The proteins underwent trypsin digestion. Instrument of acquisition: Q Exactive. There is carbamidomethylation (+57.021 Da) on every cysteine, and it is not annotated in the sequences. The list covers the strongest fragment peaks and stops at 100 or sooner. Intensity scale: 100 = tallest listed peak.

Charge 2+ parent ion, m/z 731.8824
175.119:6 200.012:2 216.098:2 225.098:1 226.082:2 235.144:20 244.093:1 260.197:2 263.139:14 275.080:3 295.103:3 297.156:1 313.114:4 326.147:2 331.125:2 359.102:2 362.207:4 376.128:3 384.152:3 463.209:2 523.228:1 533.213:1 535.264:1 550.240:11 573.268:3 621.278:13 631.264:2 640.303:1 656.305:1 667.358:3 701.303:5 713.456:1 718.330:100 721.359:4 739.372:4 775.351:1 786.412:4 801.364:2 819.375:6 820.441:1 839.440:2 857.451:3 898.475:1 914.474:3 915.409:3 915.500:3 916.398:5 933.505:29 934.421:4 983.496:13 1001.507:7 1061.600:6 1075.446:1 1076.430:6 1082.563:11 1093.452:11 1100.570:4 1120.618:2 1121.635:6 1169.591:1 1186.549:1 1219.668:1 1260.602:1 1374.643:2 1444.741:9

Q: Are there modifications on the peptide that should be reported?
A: No.

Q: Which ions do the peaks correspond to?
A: 260.197 -> y2 | 933.505 -> y8 | 1061.600 -> y9 | 1219.668 -> y11 | 667.358 -> y12^2 | 244.093 -> b2 | 331.125 -> b3 | 915.500 -> y8-H2O | 226.082 -> b2-H2O | 313.114 -> b3-H2O | 384.152 -> b4-H2O | 1186.549 -> b11-NH3 | 216.098 -> a2

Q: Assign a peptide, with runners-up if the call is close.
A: ENSAKPQAFETIK
Probability correct: 99%

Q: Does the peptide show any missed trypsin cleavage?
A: Missed cleavages: none.